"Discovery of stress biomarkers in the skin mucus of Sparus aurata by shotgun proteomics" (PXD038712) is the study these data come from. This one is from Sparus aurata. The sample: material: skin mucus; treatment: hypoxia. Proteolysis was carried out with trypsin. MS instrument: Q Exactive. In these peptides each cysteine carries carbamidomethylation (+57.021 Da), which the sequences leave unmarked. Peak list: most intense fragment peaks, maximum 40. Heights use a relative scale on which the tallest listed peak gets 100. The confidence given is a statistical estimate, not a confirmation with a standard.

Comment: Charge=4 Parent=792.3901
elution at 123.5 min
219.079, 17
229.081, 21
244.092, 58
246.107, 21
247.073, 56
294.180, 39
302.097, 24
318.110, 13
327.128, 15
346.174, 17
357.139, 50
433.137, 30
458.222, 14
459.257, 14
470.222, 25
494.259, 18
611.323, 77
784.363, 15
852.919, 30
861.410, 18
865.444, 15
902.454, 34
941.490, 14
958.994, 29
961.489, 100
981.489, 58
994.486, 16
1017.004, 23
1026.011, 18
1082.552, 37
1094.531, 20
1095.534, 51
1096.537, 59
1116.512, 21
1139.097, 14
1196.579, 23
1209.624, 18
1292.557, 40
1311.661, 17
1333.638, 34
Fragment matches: 219.08 (a2); 247.07 (b2); 302.10 (int. DAD); 318.11 (b3); 433.14 (b4); 611.32 (y5); 961.49 (y16++); 981.49 (y8); 1017.00 (y17-H2O++); 1026.01 (y17++); 1082.55 (y18++); 1116.51 (b11); 1139.10 (y19++); 1196.58 (y10); 1333.64 (y11)
Interpretation: MDADLGGTEILEPLQHIHSQPCIPNQPR - 0.90
Chemical formula: C135H216N40O44S2
Cleavages seen: 11 of 27
Protein match: von Willebrand factor A domain-containing protein 5A-like (LOC115566878, A0A671W736)
Location: 358-385
Neutral mass: 3165.531 Da